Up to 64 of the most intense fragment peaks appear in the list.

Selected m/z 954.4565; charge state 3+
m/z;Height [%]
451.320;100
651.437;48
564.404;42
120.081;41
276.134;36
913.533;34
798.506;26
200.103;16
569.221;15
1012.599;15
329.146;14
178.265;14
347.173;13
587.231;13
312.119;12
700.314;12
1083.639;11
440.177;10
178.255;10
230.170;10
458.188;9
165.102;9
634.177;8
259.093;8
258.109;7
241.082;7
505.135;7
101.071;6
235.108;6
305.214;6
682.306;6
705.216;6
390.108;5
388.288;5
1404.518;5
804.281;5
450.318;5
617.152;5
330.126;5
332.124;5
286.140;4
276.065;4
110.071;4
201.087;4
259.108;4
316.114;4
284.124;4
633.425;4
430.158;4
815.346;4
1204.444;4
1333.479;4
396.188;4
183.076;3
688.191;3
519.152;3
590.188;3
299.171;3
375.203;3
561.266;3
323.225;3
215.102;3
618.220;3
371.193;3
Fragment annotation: 451.320 (y1+) | 564.404 (y2+) | 651.437 (y3+) | 798.506 (y4+) | 913.533 (y5+) | 1012.599 (y6+) | 1083.639 (y7+) | 259.093 (b2+) | 330.126 (b3+) | 458.188 (b4+) | 587.231 (b5+) | 700.314 (b6+) | 815.346 (b7+) | 1204.444 (b10+) | 1333.479 (b11+) | 1404.518 (b12+) | 633.425 (y3-H2O+) | 241.082 (b2-H2O+) | 312.119 (b3-H2O+) | 440.177 (b4-H2O+) | 569.221 (b5-H2O+) | 682.306 (b6-H2O+) | 183.076 (internal EA-H2O) | 200.103 (internal AQ) | 201.087 (internal EA) | 215.102 (internal VD) | 235.108 (internal FS) | 258.109 (internal QE) | 276.065 (internal DC[+57.0215]) | 276.134 (internal FQ) | 286.140 (internal AVD) | 299.171 (internal QAV) | 316.114 (internal DEA) | 329.146 (internal EAQ) | 347.173 (internal FQA) | 371.193 (internal QEI) | 375.203 (internal VFQ) | 390.108 (internal DC[+57.0215]N) | 430.158 (internal NDEA) | 505.135 (internal DC[+57.0215]ND) | 519.152 (internal C[+57.0215]NDE) | 101.071 (imm Q) | 120.081 (imm F) | 305.214 (intact tag)
Shortlist:
1) EEAQEIDC[+57.0215]NDEAVFQAVDFSLK[+304.2071]	firm
Mods: carbamidomethylation on C8 and a TMTpro tag on K22; Calculated mass: 2860.3398 Da; Mass error: +2.8 ppm; Matched intensity: 84%; Bonds covered: 16 of 21; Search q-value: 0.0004; Observed mass: 2860.348 Da

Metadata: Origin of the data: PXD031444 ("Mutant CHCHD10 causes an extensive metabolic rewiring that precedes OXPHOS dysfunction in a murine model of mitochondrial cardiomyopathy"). Taxonomy: Mus musculus. The sample: material: heart. Peptides were generated by digestion with trypsin. Fragmentation by HCD; spectra measured on Orbitrap Fusion Lumos.